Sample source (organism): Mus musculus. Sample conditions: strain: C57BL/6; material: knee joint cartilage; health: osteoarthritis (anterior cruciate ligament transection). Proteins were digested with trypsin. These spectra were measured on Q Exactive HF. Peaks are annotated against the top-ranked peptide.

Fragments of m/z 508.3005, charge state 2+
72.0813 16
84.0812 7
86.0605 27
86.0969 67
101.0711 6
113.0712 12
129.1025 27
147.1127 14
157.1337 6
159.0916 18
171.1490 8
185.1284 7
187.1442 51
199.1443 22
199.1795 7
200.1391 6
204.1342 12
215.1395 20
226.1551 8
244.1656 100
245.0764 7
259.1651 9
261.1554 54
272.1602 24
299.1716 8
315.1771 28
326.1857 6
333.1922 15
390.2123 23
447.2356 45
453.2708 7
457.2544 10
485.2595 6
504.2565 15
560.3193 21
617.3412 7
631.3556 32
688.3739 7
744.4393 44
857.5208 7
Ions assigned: immonium K-17 (84.08), immonium L/I (86.10), y1-18 (129.10), y1 (147.11), int. LA-28 (157.13), immonium W (159.09), int. LA (185.13), a2 (244.17), b2 (272.16), int. AIGG (299.17), y2 (333.19), y3 (390.21), y4 (447.24), y5 (560.32), y6 (631.36), y7 (744.44), y8 (857.52)
Peptide call: [Carbamidomethyl]-TLLAIGGWK [75%]